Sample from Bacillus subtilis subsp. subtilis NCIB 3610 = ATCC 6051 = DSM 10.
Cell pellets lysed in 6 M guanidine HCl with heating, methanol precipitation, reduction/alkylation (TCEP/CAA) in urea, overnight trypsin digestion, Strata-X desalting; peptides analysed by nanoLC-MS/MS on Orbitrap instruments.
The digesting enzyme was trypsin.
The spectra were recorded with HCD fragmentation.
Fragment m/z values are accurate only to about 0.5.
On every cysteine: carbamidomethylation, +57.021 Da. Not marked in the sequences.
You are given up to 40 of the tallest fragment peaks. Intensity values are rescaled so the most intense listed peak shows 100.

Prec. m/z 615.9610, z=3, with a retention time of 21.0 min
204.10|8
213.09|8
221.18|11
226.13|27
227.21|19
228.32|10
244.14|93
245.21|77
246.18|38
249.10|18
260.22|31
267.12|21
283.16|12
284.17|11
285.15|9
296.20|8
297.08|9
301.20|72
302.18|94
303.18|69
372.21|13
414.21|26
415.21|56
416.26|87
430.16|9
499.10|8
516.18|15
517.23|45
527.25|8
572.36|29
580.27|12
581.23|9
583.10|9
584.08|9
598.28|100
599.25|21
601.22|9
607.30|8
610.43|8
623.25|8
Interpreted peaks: 244.14: b4++ | 249.10: b2-H2O+ | 260.22: y2+ | 267.12: b2+ | 301.20: b5++ | 416.26: y11+++ | 430.16: b3+ | 517.23: y9++ | 527.25: y14+++ | 601.22: b5+ | 623.25: y11++
Call: EHYGNPDTDVNKTDIK [probable, 90%]
PTMs: none; Mass error: +3.8 ppm; Explained intensity: 35%; Bonds covered: 6 of 15; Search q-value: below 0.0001; Precursor neutral mass: 1844.861 Da